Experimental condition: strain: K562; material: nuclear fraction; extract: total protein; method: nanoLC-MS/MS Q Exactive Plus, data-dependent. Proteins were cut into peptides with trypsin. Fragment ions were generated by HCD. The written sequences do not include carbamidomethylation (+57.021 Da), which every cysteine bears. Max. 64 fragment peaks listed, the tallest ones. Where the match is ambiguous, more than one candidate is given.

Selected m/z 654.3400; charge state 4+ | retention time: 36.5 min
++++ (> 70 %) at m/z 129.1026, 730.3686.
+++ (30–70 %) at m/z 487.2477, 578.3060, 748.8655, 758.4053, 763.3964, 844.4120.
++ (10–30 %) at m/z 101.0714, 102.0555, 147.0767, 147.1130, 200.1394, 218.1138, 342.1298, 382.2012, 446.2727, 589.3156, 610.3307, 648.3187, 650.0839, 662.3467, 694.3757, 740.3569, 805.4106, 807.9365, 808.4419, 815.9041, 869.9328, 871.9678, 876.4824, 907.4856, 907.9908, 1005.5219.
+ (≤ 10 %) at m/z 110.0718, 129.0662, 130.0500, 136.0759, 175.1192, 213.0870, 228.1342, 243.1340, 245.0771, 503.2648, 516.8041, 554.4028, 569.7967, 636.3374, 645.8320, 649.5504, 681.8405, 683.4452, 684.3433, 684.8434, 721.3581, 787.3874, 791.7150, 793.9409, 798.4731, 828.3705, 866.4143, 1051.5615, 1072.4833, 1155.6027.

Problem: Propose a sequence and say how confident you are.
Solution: {"LKKAIEDEGGNPDEIEITSEGNKK": "90%"}

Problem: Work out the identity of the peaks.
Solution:
y1-H2O	129.1026
y13++	730.3686
y7	763.3964
b11++	578.3060
b14++	748.8655
y16++	844.4120
y13+++	487.2477
Imm-E	102.0555
y9	1005.5219
y8	876.4824
y6	662.3467
internal KA	200.1394
b15++	805.4106
b16++	869.9328
internal PDE	342.1298
precursor-NH3++++	650.0839
y15++	815.9041
y4	446.2727
y1	147.1130
y7++	382.2012
b14-NH3++	740.3569
b13++ isotope	684.8434
y14++	787.3874
y9++	503.2648
internal ED	245.0771
internal PD	213.0870
b11-NH3++	569.7967
y22+++	791.7150
b5	554.4028
b7	798.4731
b6	683.4452
internal IE	243.1340
y13-H2O++	721.3581
b11	1155.6027
b13++	684.3433
y12++	681.8405

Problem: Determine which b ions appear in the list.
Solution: b5, b6, b7, b11, b13, b14, b15 and b16.

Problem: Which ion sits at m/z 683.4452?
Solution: Assignment for m/z 683.4452: b6, i.e. the first 6 residues (LKKAIE), charge 1+.